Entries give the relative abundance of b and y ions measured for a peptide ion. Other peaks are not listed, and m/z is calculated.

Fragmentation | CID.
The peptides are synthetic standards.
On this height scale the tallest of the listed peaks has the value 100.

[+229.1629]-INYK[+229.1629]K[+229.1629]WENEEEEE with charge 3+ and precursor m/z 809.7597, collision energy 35
-----
(760.981 100) = b6^2
(1076.088 15) = b11^2
(825.503 14) = b7^2
(1043.012 13) = y12^2
(1011.567 12) = b10^2
(947.046 10) = b9^2
(667.942 9) = b5^2
(882.524 7) = b8^2
(1140.609 7) = b12^2
(985.991 5) = y11^2
(778.274 3) = y6
(904.459 3) = y10^2
(343.254 2) = b1
(457.297 2) = b2
(489.313 2) = b4^2
(977.618 2) = b4
(620.361 1) = b3
(907.316 1) = y7
(1093.396 1) = y8
(1450.654 1) = y9
-----

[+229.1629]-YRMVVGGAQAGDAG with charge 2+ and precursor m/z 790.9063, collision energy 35
-----
(717.872 100) = b12^2
(596.329 13) = b9^2
(753.390 10) = b13^2
(631.847 8) = b10^2
(660.358 6) = b11^2
(878.512 5) = b5
(1063.592 3) = b8
(1191.651 3) = b9
(779.444 2) = b4
(532.300 1) = b8^2
(549.335 1) = b2
(680.375 1) = b3
(703.301 1) = y9
(935.533 1) = b6
(992.555 1) = b7
(1262.688 1) = b10
-----

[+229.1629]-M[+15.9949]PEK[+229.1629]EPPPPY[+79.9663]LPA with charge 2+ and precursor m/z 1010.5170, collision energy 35
-----
(917.467 100) = b11^2
(931.432 78) = y8
(1089.601 57) = b5
(860.925 22) = b10^2
(960.559 12) = b4
(737.327 11) = y6
(834.380 9) = y7
(965.993 6) = b12^2
(377.206 5) = b1
(1186.654 5) = b6
(1283.707 4) = b7
(1643.828 3) = y12
(603.301 2) = b3
(690.883 2) = b8^2
(739.410 2) = b9^2
(773.891 2) = y11^2
(822.418 2) = y12^2
(1417.733 2) = y10
(640.274 1) = y5
(642.357 1) = b7^2
(1060.475 1) = y9
-----

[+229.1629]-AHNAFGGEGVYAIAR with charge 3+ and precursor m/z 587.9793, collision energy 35
-----
(535.764 100) = b9^2
(312.177 85) = b4^2
(593.341 55) = y5
(749.430 52) = y7
(507.254 51) = b8^2
(276.658 50) = b3^2
(992.516 36) = y10
(414.222 33) = b6^2
(442.732 28) = b7^2
(385.711 27) = b5^2
(438.266 20) = b2
(623.346 20) = b4
(666.830 19) = b11^2
(430.277 16) = y4
(935.495 15) = y9
(1139.584 14) = y11
(692.409 12) = y6
(570.296 10) = y11^2
(702.349 10) = b12^2
(878.473 9) = y8
(770.415 8) = b5
(359.240 7) = y3
(758.891 7) = b13^2
(552.309 6) = b3
(301.207 5) = b1
(246.156 4) = y2
(439.740 4) = y8^2
(794.409 4) = b14^2
(219.637 3) = b2^2
(827.436 3) = b6
(605.814 2) = y12^2
(662.836 2) = y13^2
(884.458 2) = b7
(175.119 1) = y1
(297.174 1) = y5^2
(496.762 1) = y10^2
(731.365 1) = y14^2
(1013.500 1) = b8
(1070.522 1) = b9
-----

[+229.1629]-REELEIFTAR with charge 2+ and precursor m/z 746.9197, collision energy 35
-----
(607.356 100) = y5
(886.483 75) = b5
(1107.568 58) = y9
(659.864 48) = b9^2
(849.483 47) = y7
(644.357 40) = b3
(1318.720 39) = b9
(573.821 30) = b7^2
(515.314 23) = b2
(386.271 22) = b1
(500.287 22) = b6^2
(624.345 20) = b8^2
(978.525 20) = y8
(1146.636 17) = b7
(999.567 16) = b6
(1247.683 14) = b8
(494.272 10) = y4
(443.745 9) = b5^2
(757.441 8) = b4
(347.204 6) = y3
(736.399 5) = y6
(425.245 3) = y7^2
-----

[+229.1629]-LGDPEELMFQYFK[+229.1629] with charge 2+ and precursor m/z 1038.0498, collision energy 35
-----
(1560.797 100) = y10
(515.303 65) = b3
(961.534 8) = y5
(686.407 7) = y3
(1205.659 7) = y7
(1092.575 6) = y6
(1114.565 6) = b8
(1334.702 6) = y8
(1389.692 6) = b10
(814.466 5) = y4
(870.441 5) = b6
(983.525 5) = b7
(376.276 4) = y1
(523.344 4) = y2
(1699.824 4) = b12
(1732.845 4) = y12
(343.254 3) = b1
(400.276 3) = b2
(741.398 3) = b5
(1261.634 3) = b9
(1552.755 3) = b11
(1675.824 1) = y11
-----